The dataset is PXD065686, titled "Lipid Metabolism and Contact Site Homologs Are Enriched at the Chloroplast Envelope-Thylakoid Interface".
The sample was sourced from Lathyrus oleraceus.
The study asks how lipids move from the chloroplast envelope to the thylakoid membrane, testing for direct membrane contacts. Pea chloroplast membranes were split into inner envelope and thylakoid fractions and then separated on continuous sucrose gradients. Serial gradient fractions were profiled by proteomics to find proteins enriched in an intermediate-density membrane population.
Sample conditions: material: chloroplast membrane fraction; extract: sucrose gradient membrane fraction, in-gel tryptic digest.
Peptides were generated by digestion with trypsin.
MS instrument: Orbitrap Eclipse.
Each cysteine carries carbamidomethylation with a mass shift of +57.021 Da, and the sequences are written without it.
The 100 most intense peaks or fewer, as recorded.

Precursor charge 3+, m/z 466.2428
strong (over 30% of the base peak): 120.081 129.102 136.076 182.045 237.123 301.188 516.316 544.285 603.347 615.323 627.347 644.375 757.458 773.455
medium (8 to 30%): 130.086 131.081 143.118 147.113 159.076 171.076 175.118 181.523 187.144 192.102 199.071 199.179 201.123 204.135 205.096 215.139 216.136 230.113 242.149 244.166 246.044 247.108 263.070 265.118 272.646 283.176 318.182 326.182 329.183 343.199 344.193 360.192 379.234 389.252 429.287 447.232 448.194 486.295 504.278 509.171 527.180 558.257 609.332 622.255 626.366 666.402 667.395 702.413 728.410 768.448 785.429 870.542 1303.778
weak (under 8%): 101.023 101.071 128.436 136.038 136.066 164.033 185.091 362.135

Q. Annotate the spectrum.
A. imm. Q = 101.071, y1-H2O = 129.102, y1-NH3 = 130.086, imm. Y = 136.076, y1 = 147.113, b2-CH4SO = 199.071, y2 = 204.135, b2 = 263.070, y3-H2O = 283.176, y3 = 301.188, int. QSK-H2O = 326.182, int. IQS = 329.183, int. QSK = 344.193, b3-CH4SO = 362.135, y7 2+ = 379.234, y4 = 429.287, y9 2+ = 486.295, b4-H2O = 509.171, y5 = 516.316, b4 = 527.180, b5-H2O = 622.255, y6-H2O = 626.366, y6-NH3 = 627.347, y6 = 644.375, y7 = 757.458, y8 = 870.542

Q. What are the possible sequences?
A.
* DM[Oxidation]YTIIQSKPGK [0.99]
Likely also present: FGLAPSANR, charge 2, m/z 466.75; its peaks: y1 = 175.118, b2 = 205.096, b3 = 318.182, y4 = 447.232, y5 = 544.285, y6 = 615.323, y7 = 728.410, y8 = 785.429